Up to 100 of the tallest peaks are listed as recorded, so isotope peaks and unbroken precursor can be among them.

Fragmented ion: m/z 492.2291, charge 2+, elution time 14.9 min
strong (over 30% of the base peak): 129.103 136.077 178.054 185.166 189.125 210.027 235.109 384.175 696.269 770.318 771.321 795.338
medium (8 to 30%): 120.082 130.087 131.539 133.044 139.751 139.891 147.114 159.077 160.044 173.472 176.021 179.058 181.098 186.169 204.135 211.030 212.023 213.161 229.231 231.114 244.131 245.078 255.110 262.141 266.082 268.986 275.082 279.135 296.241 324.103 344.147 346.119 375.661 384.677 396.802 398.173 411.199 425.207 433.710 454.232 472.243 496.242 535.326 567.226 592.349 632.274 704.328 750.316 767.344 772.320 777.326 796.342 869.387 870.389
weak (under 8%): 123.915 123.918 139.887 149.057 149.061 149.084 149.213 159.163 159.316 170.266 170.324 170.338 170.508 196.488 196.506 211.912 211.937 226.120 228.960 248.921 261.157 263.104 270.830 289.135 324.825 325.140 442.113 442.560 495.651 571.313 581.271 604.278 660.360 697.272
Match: YC[Carbamidomethyl]KDEVVA (confidence 0.80); else anything else (confidence 0.20)
Precursor neutral mass: 982.444 Da
Peak annotations:
| m/z | ion |
|---|---|
| 133.04 | Imm-C(cam) |
| 136.08 | Imm-Y |
| 189.13 | y2 |
| 324.10 | b2 |
| 398.17 | b6++ |
| 567.23 | b4 |
| 660.36 | y6 |
| 696.27 | b5 |
| 697.27 | b5 M+1 |
| 767.34 | a6 |
| 777.33 | b6-H2O |
| 795.34 | b6 |
| 796.34 | b6 M+1 |

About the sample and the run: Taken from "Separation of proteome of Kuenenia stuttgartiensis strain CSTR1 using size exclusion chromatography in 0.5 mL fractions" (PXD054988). The origin of the sample is Candidatus Kuenenia stuttgartensis. Recorded for this sample: run type: fraction series; strain: CSTR1; material: cell extract; extract: size exclusion fraction F17 (0.5 mL); fraction: F17. The digesting enzyme was trypsin. Peptides were fragmented with HCD and the spectra were recorded on Orbitrap Fusion.